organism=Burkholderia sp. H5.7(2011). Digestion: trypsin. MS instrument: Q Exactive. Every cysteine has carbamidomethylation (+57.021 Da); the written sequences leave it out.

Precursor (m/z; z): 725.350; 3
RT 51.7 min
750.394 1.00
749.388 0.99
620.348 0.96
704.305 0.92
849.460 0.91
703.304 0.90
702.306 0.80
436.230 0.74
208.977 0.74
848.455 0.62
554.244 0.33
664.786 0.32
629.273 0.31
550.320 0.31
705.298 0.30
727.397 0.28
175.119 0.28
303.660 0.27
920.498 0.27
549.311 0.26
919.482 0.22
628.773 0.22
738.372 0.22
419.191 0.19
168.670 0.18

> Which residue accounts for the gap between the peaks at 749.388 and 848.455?
The match is valine (V): gap 99.067, residue mass 99.068.

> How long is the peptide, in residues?
It has 19 residues.

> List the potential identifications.
MMRPGEPPTEEAVEALFNR
Posterior probability: 0.99

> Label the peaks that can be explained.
[(175.119, "y1"), (419.191, "b3"), (436.230, "y3"), (549.311, "y4"), (554.244, "int. PPTEE"), (620.348, "y5"), (702.306, "b6"), (749.388, "y6"), (848.455, "y7"), (919.482, "y8")]

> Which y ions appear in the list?
y1, y3, y4, y5, y6, y7 and y8.